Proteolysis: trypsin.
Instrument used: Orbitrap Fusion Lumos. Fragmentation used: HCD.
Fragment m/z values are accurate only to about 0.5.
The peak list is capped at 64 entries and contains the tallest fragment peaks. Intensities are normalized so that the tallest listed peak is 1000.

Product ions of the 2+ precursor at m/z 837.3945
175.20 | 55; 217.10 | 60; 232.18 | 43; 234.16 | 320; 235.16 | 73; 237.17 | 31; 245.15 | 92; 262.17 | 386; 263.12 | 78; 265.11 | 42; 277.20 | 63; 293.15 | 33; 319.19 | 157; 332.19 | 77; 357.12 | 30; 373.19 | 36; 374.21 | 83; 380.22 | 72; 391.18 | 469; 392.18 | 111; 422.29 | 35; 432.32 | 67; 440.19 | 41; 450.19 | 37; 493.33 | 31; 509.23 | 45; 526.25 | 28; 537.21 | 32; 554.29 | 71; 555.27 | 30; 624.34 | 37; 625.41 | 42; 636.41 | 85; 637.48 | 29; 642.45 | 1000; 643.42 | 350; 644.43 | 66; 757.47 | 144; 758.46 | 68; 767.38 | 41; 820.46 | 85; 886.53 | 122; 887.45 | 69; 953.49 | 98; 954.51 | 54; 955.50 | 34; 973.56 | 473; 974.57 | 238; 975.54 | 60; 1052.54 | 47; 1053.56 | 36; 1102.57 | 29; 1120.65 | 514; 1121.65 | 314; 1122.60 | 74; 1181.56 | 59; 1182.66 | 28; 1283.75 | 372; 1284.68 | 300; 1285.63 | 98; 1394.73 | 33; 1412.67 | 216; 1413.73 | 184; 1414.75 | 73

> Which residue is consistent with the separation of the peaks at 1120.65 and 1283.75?
Peak-to-peak difference 163.10; matches tyrosine (Y), residue mass 163.06.

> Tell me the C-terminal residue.
R, that is, arginine.

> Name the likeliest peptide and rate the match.
NFEYFSEDPLLSGR
Reliability: 0.99

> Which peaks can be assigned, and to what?
mz,ion
642.45,y_6
1120.65,y_10
973.56,y_9
391.18,b_3
262.17,b_2
1283.75,y_11
643.42,y_6 isotope
234.16,a_2
1121.65,y_10 isotope
1284.68,y_11 isotope
974.57,y_9 isotope
1412.67,y_12
1413.73,y_12 isotope
319.19,y_3
757.47,y_7
886.53,y_8
392.18,b_3 isotope
245.15,b_2-NH3
374.21,b_3-NH3
554.29,b_4
887.45,y_8 isotope
758.46,y_7 isotope
432.32,y_4
175.20,y_1
232.18,y_2
625.41,y_6-NH3
624.34,y_6-H2O
373.19,b_3-H2O
1394.73,y_12-H2O
537.21,b_4-NH3
555.27,b_4 isotope
1102.57,y_10-H2O
526.25,a_4

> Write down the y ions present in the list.
y1, y2, y3, y4, y6, y7, y8, y9, y10, y11 and y12.

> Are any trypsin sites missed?
None were missed.

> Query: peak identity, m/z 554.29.
mz=554.29; ion=b_4; description=the first 4 residues (NFEY), charge 1+